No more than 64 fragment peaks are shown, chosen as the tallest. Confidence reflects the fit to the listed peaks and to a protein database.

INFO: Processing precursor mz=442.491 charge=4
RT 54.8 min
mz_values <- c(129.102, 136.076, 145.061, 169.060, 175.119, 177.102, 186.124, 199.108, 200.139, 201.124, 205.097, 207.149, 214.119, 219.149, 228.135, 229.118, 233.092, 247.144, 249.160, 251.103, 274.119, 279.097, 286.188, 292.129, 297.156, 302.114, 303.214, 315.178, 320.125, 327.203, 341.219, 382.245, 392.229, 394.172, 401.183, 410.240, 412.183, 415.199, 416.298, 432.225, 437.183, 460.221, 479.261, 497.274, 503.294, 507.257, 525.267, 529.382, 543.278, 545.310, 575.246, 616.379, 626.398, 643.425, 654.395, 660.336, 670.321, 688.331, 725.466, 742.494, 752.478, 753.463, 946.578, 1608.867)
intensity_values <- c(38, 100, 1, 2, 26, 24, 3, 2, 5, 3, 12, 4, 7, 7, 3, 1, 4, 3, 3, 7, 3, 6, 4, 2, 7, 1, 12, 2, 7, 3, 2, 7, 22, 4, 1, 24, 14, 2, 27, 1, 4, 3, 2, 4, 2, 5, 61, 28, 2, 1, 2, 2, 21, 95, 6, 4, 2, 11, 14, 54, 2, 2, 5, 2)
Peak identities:
* 175.119 = y1 +R
* 303.214 = y2 +K
* 416.298 = y3 +I
* 529.382 = y4 +L
* 643.425 = y5 +N
* 742.494 = y6 +V
* 946.578 = y8 +GF
* 543.278 = b5
* 286.188 = y2-NH3
* 200.139 = y3-NH3²⁺
* 626.398 = y5-NH3
* 725.466 = y6-NH3
* 169.060 = b2-H2O
* 297.156 = b3-H2O
* 410.240 = b4-H2O
* 525.267 = b5-H2O
* 688.331 = b6-H2O
* 177.102 = internal GF-CO
* 186.124 = internal GK
* 201.124 = internal LD-CO
* 205.097 = internal GF
* 214.119 = internal VN
* 219.149 = internal FV-CO
* 228.135 = internal NL
* 229.118 = internal LD
* 247.144 = internal FV
* 251.103 = internal DY-CO
* 279.097 = internal DY
* 320.125 = internal DGF
* 327.203 = internal VNL
* 341.219 = internal NLI
* 136.076 = imm Y
Candidates, best first:
#1 EGKLDYDGFVNLIKR	secure
Modified residues: none | Matched intensity: 79% | Backbone bonds with an ion: 8 of 14 | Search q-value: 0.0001 | Protein match: Myosin regulatory light chain, putative (G4LUD9) | Residues: 181-195 | Organism: Schistosoma mansoni | Order not shown by the fragments: E1-D5, Y6-D7, G8-F9

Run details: The biological material was derived from Schistosoma mansoni. Experimental condition: material: esophageal fragment; time: adult, 45 days after mouse infection. The protein sample was treated with trypsin for digestion.